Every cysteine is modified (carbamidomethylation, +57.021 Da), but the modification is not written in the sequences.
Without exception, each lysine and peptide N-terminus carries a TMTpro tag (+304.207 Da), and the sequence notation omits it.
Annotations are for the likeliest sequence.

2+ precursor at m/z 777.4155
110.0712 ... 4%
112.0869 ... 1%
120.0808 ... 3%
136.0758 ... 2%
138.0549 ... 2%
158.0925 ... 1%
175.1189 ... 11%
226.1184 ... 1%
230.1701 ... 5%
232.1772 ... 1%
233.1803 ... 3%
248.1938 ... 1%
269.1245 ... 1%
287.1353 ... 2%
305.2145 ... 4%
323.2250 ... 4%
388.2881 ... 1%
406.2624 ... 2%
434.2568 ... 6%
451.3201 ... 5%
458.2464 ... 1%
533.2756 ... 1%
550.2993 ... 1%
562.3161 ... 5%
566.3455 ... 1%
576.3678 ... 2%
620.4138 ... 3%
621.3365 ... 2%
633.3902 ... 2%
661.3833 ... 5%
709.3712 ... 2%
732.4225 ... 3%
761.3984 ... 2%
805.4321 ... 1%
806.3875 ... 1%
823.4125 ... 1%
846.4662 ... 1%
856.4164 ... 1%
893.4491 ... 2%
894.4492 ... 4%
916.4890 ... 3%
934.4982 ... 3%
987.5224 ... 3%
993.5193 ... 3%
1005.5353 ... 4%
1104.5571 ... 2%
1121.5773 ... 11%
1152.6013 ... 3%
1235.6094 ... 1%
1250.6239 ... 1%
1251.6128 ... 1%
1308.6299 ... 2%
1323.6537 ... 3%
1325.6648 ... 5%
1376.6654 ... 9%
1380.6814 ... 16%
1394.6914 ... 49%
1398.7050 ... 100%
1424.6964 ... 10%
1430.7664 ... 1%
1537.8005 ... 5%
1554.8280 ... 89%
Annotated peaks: 175.1189 [y1 +R], 550.2993 [y4 +FVE], 621.3365 [y5 +A], 893.4491 [y8 +ANS], 434.2568 [b1 +E], 562.3161 [b2 +Q], 661.3833 [b3 +V], 732.4225 [b4 +A], 846.4662 [b5 +N], 158.0925 [y1-NH3], 287.1353 [y2-NH3], 533.2756 [y4-NH3], 406.2624 [a1], 633.3902 [a3], 112.0869 [R-NH3 immonium], 120.0808 [F immonium], 305.2145 [cleaved tag]
Candidate sequences:
* EQVANSAFVER [fairly high, 90%]
Modified residues: only the fixed ones; Calculated monoisotopic mass: 1552.8170 Da; Error: -0.4 ppm; Backbone bonds with an ion: 8 of 10; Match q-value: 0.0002

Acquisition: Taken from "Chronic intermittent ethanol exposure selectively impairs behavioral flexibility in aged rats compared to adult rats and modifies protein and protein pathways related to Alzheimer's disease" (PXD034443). Source species: Rattus norvegicus. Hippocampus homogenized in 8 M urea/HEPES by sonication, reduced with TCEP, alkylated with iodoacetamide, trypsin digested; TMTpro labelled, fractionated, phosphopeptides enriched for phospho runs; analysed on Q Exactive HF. The sample: material: hippocampus; time: young adult (8 weeks old at start); tmt mix: ethanol gavage and water gavage rats; fraction: 14. Peptides were produced with trypsin as the protease. The peptides were measured on Q Exactive HF.